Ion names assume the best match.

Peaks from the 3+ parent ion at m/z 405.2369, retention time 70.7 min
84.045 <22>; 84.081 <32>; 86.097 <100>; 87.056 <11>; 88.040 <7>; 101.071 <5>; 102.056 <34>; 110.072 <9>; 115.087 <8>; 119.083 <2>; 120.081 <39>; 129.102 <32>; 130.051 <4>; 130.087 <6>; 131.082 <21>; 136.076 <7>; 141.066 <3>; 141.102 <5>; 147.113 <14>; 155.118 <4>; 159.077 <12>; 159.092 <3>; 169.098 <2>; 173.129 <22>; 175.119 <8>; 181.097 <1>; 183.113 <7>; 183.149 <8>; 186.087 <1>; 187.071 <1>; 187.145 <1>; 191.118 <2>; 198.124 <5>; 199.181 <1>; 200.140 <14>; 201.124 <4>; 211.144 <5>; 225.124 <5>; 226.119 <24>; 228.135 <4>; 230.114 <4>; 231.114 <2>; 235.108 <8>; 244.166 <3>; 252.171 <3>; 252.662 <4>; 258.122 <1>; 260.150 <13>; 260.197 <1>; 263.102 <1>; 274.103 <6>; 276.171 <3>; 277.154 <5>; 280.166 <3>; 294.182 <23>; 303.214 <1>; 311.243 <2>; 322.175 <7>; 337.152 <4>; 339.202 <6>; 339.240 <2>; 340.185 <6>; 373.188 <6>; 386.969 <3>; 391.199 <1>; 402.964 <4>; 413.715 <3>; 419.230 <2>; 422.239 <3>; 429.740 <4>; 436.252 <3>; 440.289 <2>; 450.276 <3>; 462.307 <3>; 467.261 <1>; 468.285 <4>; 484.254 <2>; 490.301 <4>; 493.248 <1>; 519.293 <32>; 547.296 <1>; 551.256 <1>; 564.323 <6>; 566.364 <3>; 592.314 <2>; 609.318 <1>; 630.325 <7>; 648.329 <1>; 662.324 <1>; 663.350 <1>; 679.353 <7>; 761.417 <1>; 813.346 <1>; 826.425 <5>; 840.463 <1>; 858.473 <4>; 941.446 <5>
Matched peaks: 147.113: y1 +K, 294.182: y2 +F, 422.239: y3 +Q, 519.293: y4 +P, 260.150: y4(2+), 761.417: y6 +LE, 858.473: y7 +P, 429.740: y7(2+), 228.135: b2 +NL, 566.364: b5 +KPL, 129.102: y1-H2O, 130.087: y1-NH3, 276.171: y2-H2O, 277.154: y2-NH3, 630.325: y5-H2O, 840.463: y7-H2O, 339.202: b3-NH3, 436.252: b4-NH3, 87.056: a1, 200.140: a2, 322.175: int. PLE-H2O, 339.240: int. LKP, 340.185: int. PLE, 373.188: int. PQF, 468.285: int. KPLE, 84.045: immonium E-H2O, 84.081: immonium K-NH3, 86.097: immonium L/I, 101.071: immonium Q, 102.056: immonium E, 120.081: immonium F
Peptide: NLKPLEPQFK, probability 99%
Elemental formula: C57H92N14O15 | Error: +1.8 ppm | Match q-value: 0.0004 | Precursor neutral mass: 1212.689 Da | Stretches of unproven order: N1-L2

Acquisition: The sample derives from Glycine max. The sample: material: leaf; setting: growth chamber, vermiculite; time: 28 days after planting. Protease used: trypsin. The peptides were measured on Q Exactive HF.